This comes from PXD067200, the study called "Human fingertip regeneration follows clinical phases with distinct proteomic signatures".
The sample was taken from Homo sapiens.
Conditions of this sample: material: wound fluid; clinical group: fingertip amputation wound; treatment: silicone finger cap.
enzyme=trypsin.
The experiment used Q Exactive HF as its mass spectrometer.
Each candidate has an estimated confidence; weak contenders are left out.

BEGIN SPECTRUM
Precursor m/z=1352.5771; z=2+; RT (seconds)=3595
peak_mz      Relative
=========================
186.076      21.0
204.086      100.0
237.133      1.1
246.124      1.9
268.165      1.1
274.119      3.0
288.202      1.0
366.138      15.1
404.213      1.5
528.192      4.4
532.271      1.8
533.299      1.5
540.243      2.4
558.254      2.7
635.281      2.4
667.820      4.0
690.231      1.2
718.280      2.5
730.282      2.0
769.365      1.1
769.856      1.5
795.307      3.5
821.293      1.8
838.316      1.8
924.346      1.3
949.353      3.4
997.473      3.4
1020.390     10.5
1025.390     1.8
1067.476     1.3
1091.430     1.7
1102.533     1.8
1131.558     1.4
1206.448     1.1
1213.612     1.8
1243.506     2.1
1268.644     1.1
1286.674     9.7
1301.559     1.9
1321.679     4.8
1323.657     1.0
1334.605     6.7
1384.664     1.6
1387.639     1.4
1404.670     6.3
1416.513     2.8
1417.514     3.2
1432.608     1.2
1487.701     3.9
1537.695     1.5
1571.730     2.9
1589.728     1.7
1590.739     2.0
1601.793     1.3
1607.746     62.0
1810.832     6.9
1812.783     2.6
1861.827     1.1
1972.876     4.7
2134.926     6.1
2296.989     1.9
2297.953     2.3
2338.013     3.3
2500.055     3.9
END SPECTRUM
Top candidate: SWPAVGN(+1298.48)C(+57.02)SSALR isolated at M+1
Match probability: 90%
Mods: an N-glycan of composition HexNAc4Hex3 on N7 and carbamidomethylation on C8; Calculated monoisotopic mass: 2702.1375 Da; Matched intensity: 66%; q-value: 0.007; Organism: Homo sapiens; Observed mass: 2703.140 Da (M+1 peak); Order not fixed by the main ion series: S1-W2, P3-C8, S9-A11, L12-R13
What each peak is: [(186.076, "ox HexNAc-H2O"), (204.086, "ox HexNAc"), (246.124, "a2"), (268.165, "internal-PAV"), (274.119, "b2"), (288.202, "y2"), (366.138, "ox HexHexNAc"), (528.192, "ox Hex2HexNAc"), (533.299, "y5"), (1131.558, "y11"), (1404.670, "Y0"), (1607.746, "Y1"), (1810.832, "Y2"), (1972.876, "Y3"), (2134.926, "Y4"), (2296.989, "Y5")]